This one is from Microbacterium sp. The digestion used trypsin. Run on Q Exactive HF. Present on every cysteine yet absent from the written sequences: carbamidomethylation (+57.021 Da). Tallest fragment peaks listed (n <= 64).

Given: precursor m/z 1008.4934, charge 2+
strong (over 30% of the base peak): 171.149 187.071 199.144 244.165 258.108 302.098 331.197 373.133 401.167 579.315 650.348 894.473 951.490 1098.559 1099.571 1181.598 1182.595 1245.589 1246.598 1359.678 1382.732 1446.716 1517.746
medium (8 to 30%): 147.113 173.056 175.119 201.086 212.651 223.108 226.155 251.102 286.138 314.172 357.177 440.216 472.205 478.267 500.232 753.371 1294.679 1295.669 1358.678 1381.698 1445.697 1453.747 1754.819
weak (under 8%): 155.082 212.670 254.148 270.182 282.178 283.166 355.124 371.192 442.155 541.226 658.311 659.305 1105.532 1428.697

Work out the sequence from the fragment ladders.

Precursor m/z 1008.4934 at 2+ works out to 2014.972 Da neutral mass.

y series read C-terminus first; origin at water plus a proton (19.018):
y1 147.113: +128.095 = K
y2 244.165: +97.052 = P
y3 331.197: +87.032 = S
y4 478.267: +147.070 = F
y5 579.315: +101.048 = T
y6 650.348: +71.033 = A
y8 894.473: +244.125 = a gap (could be F + P, or L/I + M, in either order)
y9 951.490: +57.017 = G
y10 1098.559: +147.069 = F
y11 1245.589: +147.030 = M(+15.99)
y12 1358.678: +113.089 = L/I
y13 1445.697: +87.019 = S
From the end of the y ladder to the whole peptide (MH+): 570.28 = a gap, not read here

With a proton (1.007) as the starting point, the b ladder from the N-terminus reads:
b2 199.144: +198.137 = a gap consistent with V + V
b3 314.172: +115.028 = D
b4 371.192: +57.020 = G
b5 500.232: +129.040 = E
b7 658.311: +158.079 = a gap (could be A + S, or G + T, in either order)

Across the two ladders, b 500.232 to the complement of y 1445.697: 71.06 = A

Sequence with mass gaps: <198.137>DGEASLM(ox)FG<244.125>ATFSPK. Leu and Ile weigh the same, so both are written L.

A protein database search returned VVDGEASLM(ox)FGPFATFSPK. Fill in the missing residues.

VV accounts for the 198.137 gap (calc. 198.137).
PF accounts for the 244.125 gap (calc. 244.121).
The peptide's calculated mass is 2014.971 Da.

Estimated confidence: very high, 99%
Peak identities:
m/z 147.113: y(1)
m/z 155.082: int GP
m/z 171.149: a(2)
m/z 173.056: int DG
m/z 187.071: int GE
m/z 199.144: b(2)
m/z 201.086: int EA
m/z 226.155: y(2)-18
m/z 244.165: y(2)
m/z 258.108: int GEA
m/z 302.098: int DGE
m/z 314.172: b(3)
m/z 331.197: y(3)
m/z 371.192: b(4)
m/z 373.133: int DGEA
m/z 401.167: int VDGE
m/z 478.267: y(4)
m/z 500.232: b(5)
m/z 579.315: y(5)
m/z 650.348: y(6)
m/z 658.311: b(7)
m/z 753.371: b(8)-18
m/z 894.473: y(8)
m/z 951.490: y(9)
m/z 1098.559: y(10)
m/z 1099.571: y(10) iso1
m/z 1181.598: y(11)-64
m/z 1182.595: y(11)-64 iso1
m/z 1245.589: y(11)
m/z 1294.679: y(12)-64
m/z 1358.678: y(12)
m/z 1428.697: y(13)-17
m/z 1445.697: y(13)
m/z 1754.819: b(17)-18